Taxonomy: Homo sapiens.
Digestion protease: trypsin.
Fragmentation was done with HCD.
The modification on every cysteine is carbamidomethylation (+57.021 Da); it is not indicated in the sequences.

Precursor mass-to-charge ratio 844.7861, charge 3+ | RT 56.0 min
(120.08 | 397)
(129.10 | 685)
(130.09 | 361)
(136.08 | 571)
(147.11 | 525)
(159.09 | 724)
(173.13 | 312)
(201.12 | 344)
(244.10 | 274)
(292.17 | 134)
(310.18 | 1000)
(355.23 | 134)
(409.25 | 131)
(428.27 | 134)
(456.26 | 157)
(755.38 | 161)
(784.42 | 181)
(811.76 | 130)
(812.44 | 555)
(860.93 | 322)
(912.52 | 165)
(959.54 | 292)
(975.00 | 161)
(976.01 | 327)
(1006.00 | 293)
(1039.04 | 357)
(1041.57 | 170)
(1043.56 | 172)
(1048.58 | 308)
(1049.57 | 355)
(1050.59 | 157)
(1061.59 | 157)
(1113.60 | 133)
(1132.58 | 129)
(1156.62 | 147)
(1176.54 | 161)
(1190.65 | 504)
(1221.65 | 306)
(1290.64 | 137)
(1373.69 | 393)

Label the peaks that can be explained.
y(1) +K (147.11), y(2) +Y (310.18), y(3) +V (409.25), y(6) +FDL (784.42), y(7) +K (912.52), y(8) +E (1041.57), y(11) +SMN (1373.69), y(14)(2+) +FTV (860.93), y(16)(2+) +DI (975.00), y(17)(2+) +K (1039.04), y(20)(3+) +GLW (811.76), b(4) (456.26), b(8) (959.54), b(17)(2+) (1006.00), y(1)-NH3 (130.09), y(2)-H2O (292.17), b(9)-NH3 (1043.56), a(2) (129.10), a(4) (428.27), int. TV-CO (173.13), int. TV (201.12), int. NE (244.10), F immonium (120.08), Y immonium (136.08), W immonium (159.09)

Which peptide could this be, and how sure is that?
VGLWKDIFTVSMNEKFDLVYK
Conf.: confident, 99%